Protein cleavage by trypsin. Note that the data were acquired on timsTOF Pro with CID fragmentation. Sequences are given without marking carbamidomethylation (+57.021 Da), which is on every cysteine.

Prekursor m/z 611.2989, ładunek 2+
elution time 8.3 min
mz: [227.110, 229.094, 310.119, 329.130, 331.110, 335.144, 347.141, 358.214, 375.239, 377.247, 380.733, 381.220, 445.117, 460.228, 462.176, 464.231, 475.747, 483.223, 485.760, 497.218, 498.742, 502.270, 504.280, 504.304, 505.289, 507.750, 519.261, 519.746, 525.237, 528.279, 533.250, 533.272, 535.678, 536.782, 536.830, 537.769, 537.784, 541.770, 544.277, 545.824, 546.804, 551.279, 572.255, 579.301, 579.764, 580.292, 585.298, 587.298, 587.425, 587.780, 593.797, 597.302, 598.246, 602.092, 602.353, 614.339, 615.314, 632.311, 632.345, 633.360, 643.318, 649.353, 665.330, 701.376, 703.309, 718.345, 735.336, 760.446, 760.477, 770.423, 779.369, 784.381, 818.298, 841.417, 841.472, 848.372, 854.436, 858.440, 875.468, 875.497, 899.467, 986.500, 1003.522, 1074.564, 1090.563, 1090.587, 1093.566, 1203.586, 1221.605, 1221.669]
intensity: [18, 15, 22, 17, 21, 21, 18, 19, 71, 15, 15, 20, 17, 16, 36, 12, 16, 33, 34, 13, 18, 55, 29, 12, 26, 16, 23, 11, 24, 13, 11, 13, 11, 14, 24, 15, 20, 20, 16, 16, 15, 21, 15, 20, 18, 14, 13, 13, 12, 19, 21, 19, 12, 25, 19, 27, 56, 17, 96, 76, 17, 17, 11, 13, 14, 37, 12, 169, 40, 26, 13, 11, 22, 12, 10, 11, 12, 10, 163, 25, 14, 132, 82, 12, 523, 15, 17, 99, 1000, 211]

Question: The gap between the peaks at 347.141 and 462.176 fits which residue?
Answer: Subtraction gives 115.035, which matches the residue mass of aspartate (D) (115.027).

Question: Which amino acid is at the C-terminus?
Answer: R, arginine.

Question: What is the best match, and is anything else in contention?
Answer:
- MSQDKQESLR (prob. 0.99)

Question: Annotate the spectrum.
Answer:
- 1221.61: precursor
- 1090.56: y_9
- 760.45: y_6
- 875.47: y_7
- 986.50: y_8-NH3
- 632.35: y_5
- 1003.52: y_8
- 375.24: y_3
- 615.31: y_5-NH3
- 502.27: y_8^2+
- 462.18: b_4
- 504.28: y_4
- 614.34: y_5-H2O
- 358.21: y_3-NH3
- 347.14: b_3
- 329.13: b_3-H2O
- 572.26: b_5-H2O
- 536.78: y_9-H2O^2+
- 858.44: y_7-NH3

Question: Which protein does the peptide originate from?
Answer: (thale cress) hypothetical protein (AT9943_LOCUS13789, A0A7G2EUJ5), residues 1876 to 1885; number of other genes with the same peptide: 4.

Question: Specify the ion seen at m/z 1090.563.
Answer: The identity of the m/z 1090.563 peak is y_9: the last 9 residues (SQDKQESLR), charge 1+.